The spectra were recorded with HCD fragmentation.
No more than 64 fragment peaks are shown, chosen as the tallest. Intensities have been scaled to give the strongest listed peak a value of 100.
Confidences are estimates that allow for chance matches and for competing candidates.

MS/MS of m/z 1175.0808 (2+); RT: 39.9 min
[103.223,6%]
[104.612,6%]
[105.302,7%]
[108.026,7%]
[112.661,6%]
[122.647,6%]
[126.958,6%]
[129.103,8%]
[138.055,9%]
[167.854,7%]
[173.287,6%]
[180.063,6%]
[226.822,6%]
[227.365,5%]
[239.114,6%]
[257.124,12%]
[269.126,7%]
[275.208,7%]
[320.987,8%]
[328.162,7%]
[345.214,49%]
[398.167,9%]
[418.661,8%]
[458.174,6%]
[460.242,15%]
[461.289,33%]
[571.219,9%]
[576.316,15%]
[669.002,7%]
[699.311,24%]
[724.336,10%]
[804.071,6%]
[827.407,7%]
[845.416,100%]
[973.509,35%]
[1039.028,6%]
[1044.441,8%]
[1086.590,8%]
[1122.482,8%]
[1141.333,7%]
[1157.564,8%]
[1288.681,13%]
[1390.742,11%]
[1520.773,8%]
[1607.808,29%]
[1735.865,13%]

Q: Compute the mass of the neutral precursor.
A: Neutral mass = 2 × (m/z − 1.00728) = 2348.147 Da.

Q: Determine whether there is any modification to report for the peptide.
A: No modifications to list.

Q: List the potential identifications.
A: GTQQQAQSMTTTIKPGDDWKK (0.99)

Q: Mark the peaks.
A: 129.103 [y1-H2O], 257.124 [internal QQ], 269.126 [b3-H2O], 275.208 [y2], 328.162 [internal QQA], 398.167 [b4-NH3], 461.289 [y3], 576.316 [y4], 699.311 [internal PGDDWK], 724.336 [b7-H2O], 827.407 [y7-H2O], 845.416 [y7], 973.509 [y8], 1044.441 [b10-NH3], 1086.590 [y9], 1288.681 [y11], 1520.773 [y13], 1607.808 [y14], 1735.865 [y15]